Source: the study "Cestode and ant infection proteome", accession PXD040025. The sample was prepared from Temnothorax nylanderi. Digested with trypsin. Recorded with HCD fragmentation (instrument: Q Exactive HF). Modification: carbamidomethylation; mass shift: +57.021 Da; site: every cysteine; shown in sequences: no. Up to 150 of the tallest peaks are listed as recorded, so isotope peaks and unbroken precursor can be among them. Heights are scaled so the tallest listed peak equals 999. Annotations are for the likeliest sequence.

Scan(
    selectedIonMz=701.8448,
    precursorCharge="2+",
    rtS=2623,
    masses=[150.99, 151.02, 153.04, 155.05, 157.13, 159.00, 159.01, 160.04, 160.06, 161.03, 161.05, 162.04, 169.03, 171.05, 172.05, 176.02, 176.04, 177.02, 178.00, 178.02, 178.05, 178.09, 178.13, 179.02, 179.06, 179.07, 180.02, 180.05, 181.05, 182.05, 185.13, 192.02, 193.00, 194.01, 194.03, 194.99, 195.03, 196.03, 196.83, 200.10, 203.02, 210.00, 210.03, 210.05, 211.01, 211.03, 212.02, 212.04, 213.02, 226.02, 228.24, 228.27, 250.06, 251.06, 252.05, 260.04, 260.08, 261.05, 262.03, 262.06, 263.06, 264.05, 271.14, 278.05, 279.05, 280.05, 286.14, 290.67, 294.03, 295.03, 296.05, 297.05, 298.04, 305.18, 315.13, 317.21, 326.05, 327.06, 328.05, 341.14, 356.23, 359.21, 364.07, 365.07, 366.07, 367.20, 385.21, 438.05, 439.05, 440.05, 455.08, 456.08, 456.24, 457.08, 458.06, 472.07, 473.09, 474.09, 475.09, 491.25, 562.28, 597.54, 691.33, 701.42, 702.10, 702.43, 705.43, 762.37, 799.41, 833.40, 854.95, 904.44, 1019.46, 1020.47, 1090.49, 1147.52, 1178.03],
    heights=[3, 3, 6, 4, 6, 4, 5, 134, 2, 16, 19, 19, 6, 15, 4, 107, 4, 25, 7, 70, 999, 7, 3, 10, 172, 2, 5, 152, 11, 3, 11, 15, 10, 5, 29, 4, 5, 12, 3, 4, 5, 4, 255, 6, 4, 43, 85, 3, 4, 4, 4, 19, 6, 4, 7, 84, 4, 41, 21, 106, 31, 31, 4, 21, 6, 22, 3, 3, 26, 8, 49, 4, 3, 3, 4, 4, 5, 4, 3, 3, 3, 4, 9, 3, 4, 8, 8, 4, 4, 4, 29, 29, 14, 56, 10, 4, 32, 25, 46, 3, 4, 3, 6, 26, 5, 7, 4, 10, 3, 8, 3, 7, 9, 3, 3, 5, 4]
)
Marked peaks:
157.13 → a2
185.13 → b2
305.18 → y3
491.25 → y5
562.28 → y6
691.33 → y7
762.37 → y8
833.40 → y9
904.44 → y10
1019.46 → y11
1020.47 → y11 M+1
1090.49 → y12
1147.52 → y13
Possible identities:
1. LAAGADAAAEAADSAK, possible
Observed mass: 1401.675 Da